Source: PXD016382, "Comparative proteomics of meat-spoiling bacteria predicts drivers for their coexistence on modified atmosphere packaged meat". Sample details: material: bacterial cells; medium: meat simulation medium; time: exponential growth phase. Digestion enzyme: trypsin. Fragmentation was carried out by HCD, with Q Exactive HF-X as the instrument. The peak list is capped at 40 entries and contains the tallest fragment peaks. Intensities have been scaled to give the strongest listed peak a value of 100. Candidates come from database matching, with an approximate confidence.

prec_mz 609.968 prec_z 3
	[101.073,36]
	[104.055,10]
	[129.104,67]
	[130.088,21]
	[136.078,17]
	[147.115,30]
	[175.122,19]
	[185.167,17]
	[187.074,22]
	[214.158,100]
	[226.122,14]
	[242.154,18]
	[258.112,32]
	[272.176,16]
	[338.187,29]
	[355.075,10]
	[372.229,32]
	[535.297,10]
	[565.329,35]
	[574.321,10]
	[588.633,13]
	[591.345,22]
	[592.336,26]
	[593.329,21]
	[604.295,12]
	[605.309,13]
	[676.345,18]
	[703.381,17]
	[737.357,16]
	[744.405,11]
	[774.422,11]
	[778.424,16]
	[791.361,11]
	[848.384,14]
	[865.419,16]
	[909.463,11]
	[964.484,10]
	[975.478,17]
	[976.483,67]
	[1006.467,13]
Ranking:
1. KM[Oxidation]SELADQMDKYPQK (prob. 99%)
Bond coverage: 7 of 14; Measured neutral mass: 1826.882 Da
Fragment matches: Imm-Q at 101.07, Imm-M at 104.06, y1-H2O at 129.10, y1-NH3 at 130.09, Imm-Y at 136.08, y1 at 147.12, y3 at 372.23, y4 at 535.30, prec-CH4SO+++ at 588.63, prec-NH3+++ at 604.30, b5 at 605.31, b6 at 676.35, y6 at 778.42, y7 at 909.46